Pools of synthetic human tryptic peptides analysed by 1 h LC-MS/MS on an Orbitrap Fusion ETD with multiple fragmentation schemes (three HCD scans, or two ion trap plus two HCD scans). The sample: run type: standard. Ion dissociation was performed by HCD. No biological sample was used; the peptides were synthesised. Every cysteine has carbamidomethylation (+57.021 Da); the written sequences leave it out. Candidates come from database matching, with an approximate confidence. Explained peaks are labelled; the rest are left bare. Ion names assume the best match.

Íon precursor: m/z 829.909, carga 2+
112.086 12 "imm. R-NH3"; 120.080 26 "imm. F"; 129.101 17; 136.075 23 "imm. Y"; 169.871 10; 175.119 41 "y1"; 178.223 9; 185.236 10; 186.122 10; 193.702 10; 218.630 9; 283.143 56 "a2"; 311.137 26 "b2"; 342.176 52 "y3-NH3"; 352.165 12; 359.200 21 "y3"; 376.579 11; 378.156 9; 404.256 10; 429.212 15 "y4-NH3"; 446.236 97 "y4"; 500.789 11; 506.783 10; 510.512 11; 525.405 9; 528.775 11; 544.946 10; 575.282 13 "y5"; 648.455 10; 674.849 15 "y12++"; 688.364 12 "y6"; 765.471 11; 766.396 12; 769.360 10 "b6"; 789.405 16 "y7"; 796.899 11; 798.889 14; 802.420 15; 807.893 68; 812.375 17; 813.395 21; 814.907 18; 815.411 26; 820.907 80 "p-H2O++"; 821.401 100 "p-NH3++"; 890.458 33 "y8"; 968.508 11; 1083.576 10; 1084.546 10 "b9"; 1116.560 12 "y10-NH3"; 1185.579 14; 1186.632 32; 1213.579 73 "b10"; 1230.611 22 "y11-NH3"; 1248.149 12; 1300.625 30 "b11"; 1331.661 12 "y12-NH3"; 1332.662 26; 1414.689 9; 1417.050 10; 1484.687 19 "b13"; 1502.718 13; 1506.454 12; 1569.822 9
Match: FYTNSRTTIESPSR (high)
Elemental formula: C71H111N21O25
Calculated monoisotopic mass: 1657.8060 Da
Matched intensity: 60%
Bonds covered: 8 of 13
Order not shown by the fragments: F1-Y2, T3-R6, P12-S13